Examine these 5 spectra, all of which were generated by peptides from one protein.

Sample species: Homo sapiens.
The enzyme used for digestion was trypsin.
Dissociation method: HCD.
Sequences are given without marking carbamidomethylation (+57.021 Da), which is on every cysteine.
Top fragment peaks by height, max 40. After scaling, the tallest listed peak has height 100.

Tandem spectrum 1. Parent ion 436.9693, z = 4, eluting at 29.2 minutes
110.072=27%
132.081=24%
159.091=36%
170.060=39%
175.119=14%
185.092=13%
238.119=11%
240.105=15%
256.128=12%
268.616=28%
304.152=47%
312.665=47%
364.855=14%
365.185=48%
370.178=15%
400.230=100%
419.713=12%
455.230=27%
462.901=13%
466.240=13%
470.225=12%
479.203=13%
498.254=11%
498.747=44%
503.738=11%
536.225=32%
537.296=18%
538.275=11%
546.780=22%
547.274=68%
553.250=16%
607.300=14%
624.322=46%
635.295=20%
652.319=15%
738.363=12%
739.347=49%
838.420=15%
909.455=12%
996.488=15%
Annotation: y1 +R 175.119 | y3 +PQ 400.230 | y5 +SH 624.322 | y5(2+) 312.665 | y6 +N[+0.9840] 739.347 | y6(2+) 370.178 | y7 +V 838.420 | y7(2+) 419.713 | y8 +A 909.455 | y8(2+) 455.230 | y9 +S 996.488 | y9(2+) 498.747 | y10(2+) +P 547.274 | y10(3+) 365.185 | y13(3+) +HGV 462.901 | b5 553.250 | b6 +V 652.319 | y5-17 607.300 | y5-17(2+) 304.152 | int. PS 185.092 | int. PSA-18 238.119 | int. PSA 256.128 | int. PSAVN[+0.9840] 470.225 | Imm-H 110.072 | Imm-W 159.091
Leading candidate: WATHGVPSAVN[+0.9840]SHPQR, probability 99%

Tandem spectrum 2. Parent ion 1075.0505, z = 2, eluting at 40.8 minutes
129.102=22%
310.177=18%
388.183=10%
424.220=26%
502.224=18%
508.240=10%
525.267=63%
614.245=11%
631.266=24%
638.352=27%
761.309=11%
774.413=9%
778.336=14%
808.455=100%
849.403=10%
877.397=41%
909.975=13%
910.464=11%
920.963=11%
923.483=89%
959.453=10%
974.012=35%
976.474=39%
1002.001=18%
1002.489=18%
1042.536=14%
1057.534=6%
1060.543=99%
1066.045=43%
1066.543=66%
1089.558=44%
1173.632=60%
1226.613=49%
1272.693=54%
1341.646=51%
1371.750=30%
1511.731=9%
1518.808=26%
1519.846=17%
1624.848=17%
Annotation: y2 +YK 310.177 | y3 +N 424.220 | y4 +T 525.267 | y5 +I 638.352 | y7 +GI 808.455 | y8 +N[+0.9840] 923.483 | y9 +H 1060.543 | y10 +I 1173.632 | y11 +V 1272.693 | y12 +V 1371.750 | y16(2+) 909.975 | y17(2+) +K 974.012 | b4 388.183 | b5 +N 502.224 | b6 +E 631.266 | b7 +F 778.336 | b8 +V 877.397 | b9 +V 976.474 | b10 +I 1089.558 | b11 +H 1226.613 | b12 +N[+0.9840] 1341.646 | b14 +GI 1511.731 | b15 +I 1624.848 | b18(2+) +TNY 1002.001 | y1-18 129.102 | y4-17 508.240 | y9-18 1042.536 | b6-17 614.245 | b7-17 761.309 | b9-17 959.453 | parent-18(2+) 1066.045 | parent-17(2+) 1066.543
Leading candidate: SDKGNEFVVIHN[+0.9840]GIITNYK, probability 99%

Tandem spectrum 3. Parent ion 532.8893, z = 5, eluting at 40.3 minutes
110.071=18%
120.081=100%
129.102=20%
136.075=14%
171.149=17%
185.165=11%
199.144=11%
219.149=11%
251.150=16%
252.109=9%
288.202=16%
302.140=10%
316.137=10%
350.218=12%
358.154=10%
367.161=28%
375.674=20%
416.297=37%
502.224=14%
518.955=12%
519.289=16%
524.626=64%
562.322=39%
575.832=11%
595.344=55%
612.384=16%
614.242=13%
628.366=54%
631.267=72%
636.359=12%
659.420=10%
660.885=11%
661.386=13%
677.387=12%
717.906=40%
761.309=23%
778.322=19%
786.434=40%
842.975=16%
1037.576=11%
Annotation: y3 +LRK 416.297 | y5 +KD 659.420 | y8 +TNY 1037.576 | y8(2+) 519.289 | y9(2+) +I 575.832 | y11(2+) +GI 660.885 | y12(2+) +N 717.906 | y13(2+) +H 786.434 | y13(3+) 524.626 | y14(2+) +I 842.975 | y14(3+) 562.322 | y15(3+) +V 595.344 | y16(3+) +V 628.366 | y17(3+) +F 677.387 | b5 502.224 | b6 +E 631.267 | b6(2+) 316.137 | y1-18 129.102 | b6-17 614.242 | b7-17 761.309 | int. VV-28 171.149 | int. VV 199.144 | int. IH 251.150 | int. HN 252.109 | int. VIH 350.218 | Imm-H 110.071 | Imm-F 120.081 | Imm-Y 136.075 | y11(2+) M+1 661.386
Leading candidate: SDKGNEFVVIHNGIITNYKDLRK, probability 99%

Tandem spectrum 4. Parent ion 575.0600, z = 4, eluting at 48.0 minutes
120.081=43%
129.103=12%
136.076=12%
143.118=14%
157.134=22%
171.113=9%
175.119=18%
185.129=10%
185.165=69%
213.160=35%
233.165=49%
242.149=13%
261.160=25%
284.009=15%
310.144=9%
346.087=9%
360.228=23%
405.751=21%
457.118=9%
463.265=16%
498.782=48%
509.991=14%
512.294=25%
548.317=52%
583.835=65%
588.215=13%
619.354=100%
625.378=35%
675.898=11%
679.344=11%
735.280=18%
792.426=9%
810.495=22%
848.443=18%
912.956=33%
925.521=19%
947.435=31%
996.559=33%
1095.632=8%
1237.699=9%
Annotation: y1 +R 175.119 | y4 +SIH 512.294 | y5 +L 625.378 | y7 +GK 810.495 | y7(2+) 405.751 | y8 +D 925.521 | y8(2+) 463.265 | y9 +A 996.559 | y9(2+) 498.782 | y10 +V 1095.632 | y10(2+) 548.317 | y11(2+) +A 583.835 | y12 +A 1237.699 | y12(2+) 619.354 | y13(2+) +I 675.898 | y16(2+) +DDD 848.443 | y17(2+) +E 912.956 | b2 +VI 213.160 | b3 +F 360.228 | b8 947.435 | a2 185.165 | int. AV-28 143.118 | int. IA-28 157.134 | int. AV 171.113 | int. IA 185.129 | int. IF-28 233.165 | int. AAV 242.149 | int. IF 261.160 | int. DDD 346.087 | Imm-F 120.081
Leading candidate: VIFLEDDDIAAVADGKLSIHR, probability 99%

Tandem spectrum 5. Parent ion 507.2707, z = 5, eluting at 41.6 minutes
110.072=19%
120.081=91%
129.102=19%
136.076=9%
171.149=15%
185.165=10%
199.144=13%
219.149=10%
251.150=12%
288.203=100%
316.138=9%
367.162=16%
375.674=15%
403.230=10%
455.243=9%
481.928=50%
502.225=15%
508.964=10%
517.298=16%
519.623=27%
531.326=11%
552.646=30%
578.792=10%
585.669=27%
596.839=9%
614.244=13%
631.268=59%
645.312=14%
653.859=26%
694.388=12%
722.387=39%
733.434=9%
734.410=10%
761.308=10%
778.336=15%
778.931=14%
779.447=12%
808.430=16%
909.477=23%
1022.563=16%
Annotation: y2 +LR 288.203 | y3 +D 403.230 | y4 +K 531.326 | y5 +Y 694.388 | y6 +N 808.430 | y7 +T 909.477 | y7(2+) 455.243 | y8 +I 1022.563 | y10(2+) +GI 596.839 | y11(2+) +N 653.859 | y12(2+) +H 722.387 | y12(3+) 481.928 | y13(2+) +I 778.931 | y13(3+) 519.623 | y14(3+) +V 552.646 | y15(3+) +V 585.669 | b5 502.225 | b6 +E 631.268 | b6(2+) 316.138 | b7 +F 778.336 | b6-17 614.244 | b7-17 761.308 | int. VV-28 171.149 | int. VV 199.144 | int. IH 251.150 | Imm-H 110.072 | Imm-F 120.081 | Imm-Y 136.076
Leading candidate: SDKGNEFVVIHNGIITNYKDLR, probability 99%

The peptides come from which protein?
Glutamine--fructose-6-phosphate aminotransferase [isomerizing] 2 (GFPT2, O94808).

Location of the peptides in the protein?
WATHGVPSAVNSHPQR (93-108), SDKGNEFVVIHNGIITNYK (109-127), SDKGNEFVVIHNGIITNYKDLR (109-130), SDKGNEFVVIHNGIITNYKDLRK (109-131), VIFLEDDDIAAVADGKLSIHR (274-294).

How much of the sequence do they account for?
Covered residues: 60/682 (9%).